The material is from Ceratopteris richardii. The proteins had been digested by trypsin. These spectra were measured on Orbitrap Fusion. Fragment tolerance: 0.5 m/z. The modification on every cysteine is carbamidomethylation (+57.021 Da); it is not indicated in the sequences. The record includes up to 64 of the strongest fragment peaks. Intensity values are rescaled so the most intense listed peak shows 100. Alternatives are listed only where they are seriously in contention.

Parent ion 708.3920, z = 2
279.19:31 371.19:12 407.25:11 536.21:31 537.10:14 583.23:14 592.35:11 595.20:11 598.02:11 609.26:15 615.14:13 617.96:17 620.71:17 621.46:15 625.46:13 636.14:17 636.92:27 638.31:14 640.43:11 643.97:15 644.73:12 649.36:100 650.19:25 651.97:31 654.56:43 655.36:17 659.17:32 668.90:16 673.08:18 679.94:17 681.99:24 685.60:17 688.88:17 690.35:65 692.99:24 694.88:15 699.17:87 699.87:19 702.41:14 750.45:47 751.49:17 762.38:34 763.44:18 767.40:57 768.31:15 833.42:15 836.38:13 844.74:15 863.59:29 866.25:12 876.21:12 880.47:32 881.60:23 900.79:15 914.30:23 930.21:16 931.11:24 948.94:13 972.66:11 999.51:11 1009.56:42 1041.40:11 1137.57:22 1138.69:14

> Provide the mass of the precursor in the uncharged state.
The value is 1414.769 Da, the product of (m/z − 1.00728) and 2.

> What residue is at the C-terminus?
Y = tyrosine.

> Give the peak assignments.
mz,ion
279.19,y2 +PY
407.25,y3 +Q
536.21,y4 +E
649.36,y5 +L
762.38,y6 +L
833.42,y7 +A
583.23,b5
654.56,b6 +A
767.40,b7 +L
880.47,b8 +L
1009.56,b9 +E
1137.57,b10 +Q
750.45,b7-NH3
863.59,b8-NH3
699.17,prec-H2O²⁺
537.10,y4 isotope
650.19,y5 isotope
655.36,b6 isotope
751.49,b7-NH3 isotope
763.44,y6 isotope
768.31,b7 isotope
1138.69,b10 isotope

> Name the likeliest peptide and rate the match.
#1 LLNELALLEQPY | 0.99

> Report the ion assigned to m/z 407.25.
The peak at m/z 407.25 is assigned to y3, which represents the last 3 residues (QPY), charge 1+.

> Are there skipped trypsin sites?
No, none.

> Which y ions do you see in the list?
y2, y3, y4, y5, y6 and y7.